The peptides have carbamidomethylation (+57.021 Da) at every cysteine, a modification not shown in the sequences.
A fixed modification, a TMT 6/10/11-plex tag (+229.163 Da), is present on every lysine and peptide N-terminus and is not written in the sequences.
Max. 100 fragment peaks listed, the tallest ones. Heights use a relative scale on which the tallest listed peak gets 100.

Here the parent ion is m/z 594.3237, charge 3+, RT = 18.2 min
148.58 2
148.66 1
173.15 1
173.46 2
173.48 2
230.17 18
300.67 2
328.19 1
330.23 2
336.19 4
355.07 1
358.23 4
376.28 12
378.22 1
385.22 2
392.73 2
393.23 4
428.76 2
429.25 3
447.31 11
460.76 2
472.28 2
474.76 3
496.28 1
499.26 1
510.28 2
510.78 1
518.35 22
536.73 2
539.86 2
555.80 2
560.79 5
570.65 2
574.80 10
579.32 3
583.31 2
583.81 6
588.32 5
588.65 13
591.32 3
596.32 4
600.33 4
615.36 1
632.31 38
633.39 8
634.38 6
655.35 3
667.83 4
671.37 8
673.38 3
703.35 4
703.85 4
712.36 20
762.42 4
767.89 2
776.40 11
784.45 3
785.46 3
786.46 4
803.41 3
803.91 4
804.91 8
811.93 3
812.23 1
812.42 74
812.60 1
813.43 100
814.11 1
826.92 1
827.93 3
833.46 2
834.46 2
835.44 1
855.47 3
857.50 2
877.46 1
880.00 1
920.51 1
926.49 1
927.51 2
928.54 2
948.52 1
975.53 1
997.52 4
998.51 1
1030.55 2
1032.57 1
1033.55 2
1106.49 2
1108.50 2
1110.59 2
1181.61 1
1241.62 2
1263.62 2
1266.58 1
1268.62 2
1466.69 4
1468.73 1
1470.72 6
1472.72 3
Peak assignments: -
Plausible peptides: none found
Neutral mass: 1779.949 Da

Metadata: Sample source (organism): Chlamydomonas reinhardtii. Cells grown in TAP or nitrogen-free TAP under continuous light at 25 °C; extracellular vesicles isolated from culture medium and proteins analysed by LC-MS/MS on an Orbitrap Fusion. Conditions of this sample: material: extracellular vesicles from culture medium. Digestion of the proteins employed trypsin. Mass spectrometer Orbitrap Fusion, fragmentation HCD.